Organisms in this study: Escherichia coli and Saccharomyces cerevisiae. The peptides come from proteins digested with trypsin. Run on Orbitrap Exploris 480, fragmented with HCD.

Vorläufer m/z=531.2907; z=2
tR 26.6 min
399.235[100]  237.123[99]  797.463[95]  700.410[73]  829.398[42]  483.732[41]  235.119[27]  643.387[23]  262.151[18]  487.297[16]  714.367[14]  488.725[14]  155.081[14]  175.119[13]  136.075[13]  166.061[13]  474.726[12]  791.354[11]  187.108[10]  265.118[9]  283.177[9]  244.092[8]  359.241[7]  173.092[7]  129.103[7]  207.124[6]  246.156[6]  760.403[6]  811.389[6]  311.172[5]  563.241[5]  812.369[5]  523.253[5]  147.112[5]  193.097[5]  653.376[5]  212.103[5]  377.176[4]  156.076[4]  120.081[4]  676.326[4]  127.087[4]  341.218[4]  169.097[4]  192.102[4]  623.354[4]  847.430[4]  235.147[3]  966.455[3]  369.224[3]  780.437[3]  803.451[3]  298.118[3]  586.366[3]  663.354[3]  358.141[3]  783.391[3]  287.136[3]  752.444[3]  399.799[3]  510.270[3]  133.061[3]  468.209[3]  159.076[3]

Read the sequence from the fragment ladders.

The precursor sits at m/z 531.2907 with charge 2+, so the neutral mass is 1060.567 Da.

y series from the C-terminal end, starting value H2O + H+ (19.018):
y1 175.119: +156.101 = R
y3 359.241: +184.122 = a gap consistent with A + L/I
y4 487.297: +128.056 = Q
y5 586.366: +99.069 = V
y6 643.387: +57.021 = G
y7 700.410: +57.023 = G
y8 797.463: +97.053 = P
Beyond the last y ion, up to the whole peptide (MH+): 264.11 = a gap consistent with T + Y

Reading, N- to C-terminus: {264.11}PGGVQ{184.122}R (unresolved stretches are given as masses).

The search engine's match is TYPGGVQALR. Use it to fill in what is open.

264.11: TY, 264.111 by calculation
184.122: AL, 184.121 by calculation
The whole peptide comes to 1060.567 Da, against 1060.567 measured.

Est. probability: 99%
Ions assigned: 175.119 (y1); 359.241 (y3); 487.297 (y4); 586.366 (y5); 643.387 (y6); 700.410 (y7); 797.463 (y8); 399.235 (y8²⁺); 265.118 (b2); 780.437 (y8-NH3); 237.123 (a2); 127.087 (internal-PG-CO); 155.081 (internal-PG); 212.103 (internal-PGG); 311.172 (internal-PGGV); 510.270 (internal-PGGVQA); 136.075 (Imm-Y)